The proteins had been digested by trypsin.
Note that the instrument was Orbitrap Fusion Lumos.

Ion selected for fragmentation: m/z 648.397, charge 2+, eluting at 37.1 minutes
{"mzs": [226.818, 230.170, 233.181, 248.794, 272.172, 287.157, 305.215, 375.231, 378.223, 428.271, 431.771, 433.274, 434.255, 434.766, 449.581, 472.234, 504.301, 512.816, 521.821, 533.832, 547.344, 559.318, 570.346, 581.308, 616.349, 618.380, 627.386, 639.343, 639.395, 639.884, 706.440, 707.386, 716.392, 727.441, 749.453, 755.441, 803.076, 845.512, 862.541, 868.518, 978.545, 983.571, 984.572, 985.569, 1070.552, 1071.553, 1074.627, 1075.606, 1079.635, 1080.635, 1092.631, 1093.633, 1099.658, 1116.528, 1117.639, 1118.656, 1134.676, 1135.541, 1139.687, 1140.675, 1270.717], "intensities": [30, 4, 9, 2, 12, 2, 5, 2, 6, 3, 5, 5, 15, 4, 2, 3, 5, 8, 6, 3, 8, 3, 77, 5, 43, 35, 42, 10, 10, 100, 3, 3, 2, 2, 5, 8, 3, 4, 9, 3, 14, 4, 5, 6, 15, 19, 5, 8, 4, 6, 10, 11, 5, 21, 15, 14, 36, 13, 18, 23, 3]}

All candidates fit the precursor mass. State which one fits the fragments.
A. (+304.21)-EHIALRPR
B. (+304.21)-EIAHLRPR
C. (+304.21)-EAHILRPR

Answer: B ((+304.21)-EIAHLRPR). Compare the matched b and y ions: 10 for A, 14 for B and 10 for C.

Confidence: confident
Fragment assignments: y2 = 272.17, y3 = 428.27, y6 = 749.45, y6²⁺ = 375.23, y7 = 862.54, y7²⁺ = 431.77, b1 = 434.26, b2 = 547.34, b3 = 618.38, b4 = 755.44, b4²⁺ = 378.22, b5 = 868.52, b5²⁺ = 434.77, b6²⁺ = 512.82, y7-NH3 = 845.51, b6-NH3²⁺ = 504.30, a4 = 727.44, precursor-H2O²⁺ = 639.40, precursor-NH3²⁺ = 639.88, tag ion = 305.22